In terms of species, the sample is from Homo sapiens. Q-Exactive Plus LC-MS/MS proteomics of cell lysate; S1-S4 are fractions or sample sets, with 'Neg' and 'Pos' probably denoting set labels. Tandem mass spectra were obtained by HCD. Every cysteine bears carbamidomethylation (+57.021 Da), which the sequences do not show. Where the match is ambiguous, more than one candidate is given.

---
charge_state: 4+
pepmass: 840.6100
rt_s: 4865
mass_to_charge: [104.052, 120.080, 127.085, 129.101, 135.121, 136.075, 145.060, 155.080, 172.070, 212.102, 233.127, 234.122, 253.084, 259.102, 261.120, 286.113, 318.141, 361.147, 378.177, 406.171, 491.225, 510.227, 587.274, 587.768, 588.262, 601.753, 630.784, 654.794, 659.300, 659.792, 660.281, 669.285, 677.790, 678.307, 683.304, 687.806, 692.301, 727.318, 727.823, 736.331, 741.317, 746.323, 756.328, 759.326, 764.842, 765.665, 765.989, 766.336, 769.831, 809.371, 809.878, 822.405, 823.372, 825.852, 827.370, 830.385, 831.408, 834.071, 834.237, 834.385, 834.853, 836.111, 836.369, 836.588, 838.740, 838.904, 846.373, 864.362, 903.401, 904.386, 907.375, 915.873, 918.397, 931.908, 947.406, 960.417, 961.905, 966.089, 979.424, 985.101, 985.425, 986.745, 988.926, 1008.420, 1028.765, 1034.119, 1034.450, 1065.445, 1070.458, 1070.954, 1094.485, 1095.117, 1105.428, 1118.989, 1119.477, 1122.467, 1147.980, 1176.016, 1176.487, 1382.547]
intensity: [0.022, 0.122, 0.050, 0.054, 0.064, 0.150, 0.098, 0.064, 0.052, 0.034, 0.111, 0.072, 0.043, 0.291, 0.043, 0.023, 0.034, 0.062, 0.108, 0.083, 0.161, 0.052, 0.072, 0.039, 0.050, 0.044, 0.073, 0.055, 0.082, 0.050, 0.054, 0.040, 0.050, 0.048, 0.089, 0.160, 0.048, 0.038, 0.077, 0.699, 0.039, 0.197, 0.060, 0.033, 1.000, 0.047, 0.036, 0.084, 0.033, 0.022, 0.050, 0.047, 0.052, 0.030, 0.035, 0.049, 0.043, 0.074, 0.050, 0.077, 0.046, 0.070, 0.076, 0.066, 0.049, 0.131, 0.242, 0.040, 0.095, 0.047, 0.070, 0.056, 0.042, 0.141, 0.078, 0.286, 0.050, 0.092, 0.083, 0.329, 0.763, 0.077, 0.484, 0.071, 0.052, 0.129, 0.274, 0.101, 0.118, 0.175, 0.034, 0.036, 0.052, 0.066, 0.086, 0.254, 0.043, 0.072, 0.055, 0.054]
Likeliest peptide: SGNFGGSRNMGGPYGGGNYGPGGSGGSGGYGGRSRY selected as M+1, highly likely, 90%
PTMs: none; Formula: C139H200N48O49S; Calculated monoisotopic mass: 3357.4354 Da; Bond coverage: 19 of 35; From protein: Heterogeneous nuclear ribonucleoproteins A2/B1 (HNRNPA2B1, P22626); Protein positions: 318-353; Observed mass: 3358.411 Da (M+1 peak)
Peak annotations:
104.05 imm M
120.08 imm F
127.09 int GP-28
136.08 imm Y
145.06 b2
155.08 int GP
172.07 int GN
212.10 int GGP
233.13 int PY-28
259.10 b3
261.12 int PY
286.11 int GGGN
318.14 int GPY
378.18 a4
406.17 b4
491.23 y16^3
510.23 y17^3
587.27 y12^2
601.75 b13-17^2
630.78 y13^2
659.30 y14^2
687.81 y15^2
727.32 y16-18^2
727.82 y16-17^2
736.33 y16^2
746.32 y24^3
756.33 y17-17^2
764.84 y17^2
836.11 precursor-17^4
836.37 precursor-17^4 isotope
846.37 y18^2
903.40 y19^2
907.38 b19-17^2
915.87 b19^2
931.91 y20^2
960.42 y21^2
966.09 y31^3
985.10 y32^3
988.93 y22^2
1008.42 b10
1034.12 y33^3
1034.45 y33^3 isotope
1065.45 b11
1070.46 y23^2
1070.95 y23^2 isotope
1105.43 b12-17
1118.99 y24^2
1122.47 b12
1176.02 y26^2